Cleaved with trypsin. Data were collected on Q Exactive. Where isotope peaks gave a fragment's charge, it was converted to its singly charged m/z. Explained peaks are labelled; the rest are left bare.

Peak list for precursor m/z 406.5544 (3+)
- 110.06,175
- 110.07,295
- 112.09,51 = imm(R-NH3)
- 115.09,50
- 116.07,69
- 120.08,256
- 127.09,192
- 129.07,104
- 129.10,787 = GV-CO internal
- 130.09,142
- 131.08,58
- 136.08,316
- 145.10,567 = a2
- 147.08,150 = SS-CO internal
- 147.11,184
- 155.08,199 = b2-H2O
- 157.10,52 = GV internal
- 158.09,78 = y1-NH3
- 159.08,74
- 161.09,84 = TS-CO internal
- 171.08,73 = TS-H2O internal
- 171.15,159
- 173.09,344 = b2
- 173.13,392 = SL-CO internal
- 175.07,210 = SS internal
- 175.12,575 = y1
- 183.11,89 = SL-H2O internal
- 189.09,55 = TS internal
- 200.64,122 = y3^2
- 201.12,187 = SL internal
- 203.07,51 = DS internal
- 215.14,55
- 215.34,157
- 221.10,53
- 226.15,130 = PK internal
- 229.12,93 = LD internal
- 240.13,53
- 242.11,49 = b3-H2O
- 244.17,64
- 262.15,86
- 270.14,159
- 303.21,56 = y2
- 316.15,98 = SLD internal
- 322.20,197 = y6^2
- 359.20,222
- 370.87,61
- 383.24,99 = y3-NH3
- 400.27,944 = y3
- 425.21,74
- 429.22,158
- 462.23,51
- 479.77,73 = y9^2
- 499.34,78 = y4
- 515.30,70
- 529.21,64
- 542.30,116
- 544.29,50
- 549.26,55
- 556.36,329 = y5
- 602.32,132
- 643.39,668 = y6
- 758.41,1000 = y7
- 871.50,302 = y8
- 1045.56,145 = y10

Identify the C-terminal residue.
R = arginine.

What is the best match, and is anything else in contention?
ATSSLDSGVPKR - 99%

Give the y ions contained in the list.
y1, y2, y3, y4, y5, y6, y7, y8, y9 and y10.

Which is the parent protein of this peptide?
Immunoglobulin kappa chain variable 9-120 (Igkv9-120, P01639), residues 72 to 83 (shared; other genes: 1).

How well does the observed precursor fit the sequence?
The expected m/z is 406.5543, making the error +0.2 ppm.